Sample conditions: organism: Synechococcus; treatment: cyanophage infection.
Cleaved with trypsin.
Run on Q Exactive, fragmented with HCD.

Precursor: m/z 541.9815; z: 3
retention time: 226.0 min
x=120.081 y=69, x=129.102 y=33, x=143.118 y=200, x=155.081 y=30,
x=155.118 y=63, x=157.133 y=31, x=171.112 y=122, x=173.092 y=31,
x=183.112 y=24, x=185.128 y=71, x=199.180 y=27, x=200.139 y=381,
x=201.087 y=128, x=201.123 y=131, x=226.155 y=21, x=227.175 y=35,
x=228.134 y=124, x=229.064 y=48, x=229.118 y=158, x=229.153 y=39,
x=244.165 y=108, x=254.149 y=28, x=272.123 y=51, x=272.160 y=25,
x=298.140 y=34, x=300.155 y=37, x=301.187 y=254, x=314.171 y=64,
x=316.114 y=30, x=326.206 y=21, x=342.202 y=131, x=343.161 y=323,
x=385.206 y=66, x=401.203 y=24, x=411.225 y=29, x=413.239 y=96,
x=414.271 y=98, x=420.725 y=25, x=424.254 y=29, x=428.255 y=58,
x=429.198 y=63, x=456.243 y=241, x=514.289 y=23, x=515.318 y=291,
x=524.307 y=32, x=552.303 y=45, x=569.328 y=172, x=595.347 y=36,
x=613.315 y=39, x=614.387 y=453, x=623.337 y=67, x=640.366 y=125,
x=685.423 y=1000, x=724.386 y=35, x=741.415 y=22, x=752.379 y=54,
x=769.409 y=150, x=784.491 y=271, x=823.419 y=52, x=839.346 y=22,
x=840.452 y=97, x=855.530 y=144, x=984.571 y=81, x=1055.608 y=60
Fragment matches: 685.423 -> y7, 614.387 -> y6, 200.139 -> a2, 343.161 -> b3, 515.318 -> y5, 784.491 -> y8, 301.187 -> y3, 456.243 -> b4, 143.118 -> internal-AV-CO, 569.328 -> b5, 229.118 -> internal-ID, 769.409 -> b7, 855.530 -> y9, 342.202 -> internal-IDI, 201.123 -> internal-VT, 201.087 -> internal-AE, 640.366 -> b6, 228.134 -> b2, 171.112 -> internal-AV, 244.165 -> y2, 414.271 -> y4, 840.452 -> b8, 413.239 -> internal-DILA, 984.571 -> y10, 185.128 -> internal-LA, 385.206 -> internal-LAEA, 314.171 -> internal-LAE, 1055.608 -> y11, 272.123 -> internal-AEA, 300.155 -> internal-EAV, 227.175 -> internal-IL, 129.102 -> y1-H2O, 157.133 -> internal-LA-CO, 173.092 -> internal-AE-CO, 155.081 -> internal-GP, 254.149 -> internal-AVT-H2O, 199.180 -> internal-IL-CO, 272.160 -> internal-AVT, 183.112 -> internal-VT-H2O, 741.415 -> a7, 226.155 -> y2-H2O
Assignment: [+57.0215]-GIDILAEAVAVTLGPK (prob. 0.40); else GID[+57.0215]ILAEAVAVTLGPK (prob. 0.20)
Observed mass: 1622.923 Da